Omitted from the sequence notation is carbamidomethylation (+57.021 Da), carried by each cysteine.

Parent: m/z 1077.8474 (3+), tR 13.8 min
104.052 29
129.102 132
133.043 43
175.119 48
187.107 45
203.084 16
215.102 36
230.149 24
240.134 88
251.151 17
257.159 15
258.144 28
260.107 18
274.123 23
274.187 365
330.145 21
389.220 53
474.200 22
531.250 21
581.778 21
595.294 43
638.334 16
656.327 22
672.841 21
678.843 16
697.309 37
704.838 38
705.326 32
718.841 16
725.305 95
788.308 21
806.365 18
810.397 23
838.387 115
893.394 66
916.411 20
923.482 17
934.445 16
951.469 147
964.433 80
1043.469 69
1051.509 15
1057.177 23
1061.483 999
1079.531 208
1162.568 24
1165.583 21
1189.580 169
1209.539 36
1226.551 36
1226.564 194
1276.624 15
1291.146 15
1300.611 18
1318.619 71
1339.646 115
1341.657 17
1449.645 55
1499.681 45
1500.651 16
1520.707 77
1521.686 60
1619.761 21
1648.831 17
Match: DVMQNHLLQM(ox)LCLVAMEKPASTNSDDVR
Estimated probability: 99%
Elemental formula: C133H223N39O46S4; Calculated mass: 3230.5192 Da; Matched intensity: 86%; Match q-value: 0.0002; Measured neutral mass: 3230.520 Da; Order not shown by the fragments: D1-V2, M3-Q4, N5-H6, T22-D25
Ion assignments: y10+ 1061.483, y2+ 274.187, b9+ 1079.531, b10+ 1226.564, y11+ 1189.580, b8+ 951.469, b7+ 838.387, b11+ 1339.646, b6+ 725.305, internal EK-H2O 240.134, y9+ 964.433, y14+ 1520.707, y12+ 1318.619, y10-H2O+ 1043.469, y8+ 893.394, y13+ 1449.645, y3+ 389.220, y1+ 175.119, a2+ 187.107, b12+ 1499.681, y11++ 595.294, Imm-C(cam) 133.043, a6+ 697.309, b2+ 215.102, b10-NH3+ 1209.539, Imm-M 104.052, internal EK 258.144, b10-CH4SO+ 1162.568, internal EK-CO 230.149, internal LC 274.123, y15++ 810.397, b4+ 474.200, y10++ 531.250, y15+ 1619.761, y7+ 806.365, internal MQ 260.107, y12-H2O+ 1300.611, internal HL 251.151, a8+ 923.482, b8-NH3+ 934.445, internal AM 203.084, y2-NH3+ 257.159

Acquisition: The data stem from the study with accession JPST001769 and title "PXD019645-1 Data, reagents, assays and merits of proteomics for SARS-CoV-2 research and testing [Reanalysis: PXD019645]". Digestion protease: trypsin. Spectra were acquired on Orbitrap Fusion Lumos.